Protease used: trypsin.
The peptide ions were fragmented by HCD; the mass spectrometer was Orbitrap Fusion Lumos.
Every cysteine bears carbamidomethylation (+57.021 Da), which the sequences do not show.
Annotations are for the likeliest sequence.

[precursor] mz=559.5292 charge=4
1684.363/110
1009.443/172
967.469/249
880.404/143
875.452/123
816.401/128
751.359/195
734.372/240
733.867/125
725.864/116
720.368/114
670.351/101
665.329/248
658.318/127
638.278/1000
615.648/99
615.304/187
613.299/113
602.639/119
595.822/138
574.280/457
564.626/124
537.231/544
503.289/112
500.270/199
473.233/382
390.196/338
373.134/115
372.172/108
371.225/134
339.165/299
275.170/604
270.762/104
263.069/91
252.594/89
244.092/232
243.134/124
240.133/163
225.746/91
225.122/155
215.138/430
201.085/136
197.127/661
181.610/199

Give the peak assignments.
638.278: y6
275.170: y3
537.231: y5
574.280: y6-CH4SO
215.138: a2
473.233: y5-CH4SO
390.196: y4
339.165: b3-H2O
967.469: b8-H2O
244.092: int NE
500.270: int EEKL
751.359: y7
1009.443: y9
225.122: b2-H2O
880.404: y8
371.225: int EKL
816.401: y8-CH4SO
733.867: b12-H2O 2+
243.134: b2
875.452: y15 2+
373.134: int NEE
372.172: int LEE
263.069: int M[Oxidation]D

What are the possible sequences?
ELNEEKLEKLEEITM[Oxidation]DGAK
Conf.: secure, 99%
Alternatives: none in contention

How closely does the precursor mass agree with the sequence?
We calculate m/z 559.5320, so the error is -5.0 ppm.

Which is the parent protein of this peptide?
Nucleolar protein 56 (Nop56, Q9D6Z1), residues 222 to 240.